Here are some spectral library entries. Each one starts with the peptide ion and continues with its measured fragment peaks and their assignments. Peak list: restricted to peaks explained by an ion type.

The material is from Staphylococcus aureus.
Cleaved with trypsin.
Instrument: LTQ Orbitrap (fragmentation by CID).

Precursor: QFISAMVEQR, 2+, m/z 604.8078
276.135	21	b2
303.178	36	y2
372.192	32	b3-NH3
389.218	48	b3
432.220	143	y3
459.220	11	b4-NH3
467.245	15	y8++
530.262	55	b5-NH3
531.289	131	y4
595.803	999	prec-H2O++
661.302	84	b6-NH3
662.328	129	y5
678.328	11	b6
733.367	74	y6
760.371	81	b7-NH3
777.396	15	b7
820.399	171	y7
889.418	22	b8-NH3
933.482	90	y8
Reliability: secure

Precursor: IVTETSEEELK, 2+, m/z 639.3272
185.165	22	a2
213.160	69	b2
260.197	14	y2
425.241	22	b4-H2O
443.250	17	b4
518.282	47	y4
524.246	74	y9-H2O++
526.288	25	b5-H2O
533.251	167	y9++
544.299	39	b5
613.318	22	b6-H2O
630.323	770	prec-H2O++
647.326	41	y5
734.358	127	y6
760.370	19	b7
835.405	177	y7
964.448	109	y8
1018.457	32	b9
1047.484	39	y9-H2O
1065.495	999	y9
1113.538	15	b10-H2O
1164.564	21	y10
Reliability: secure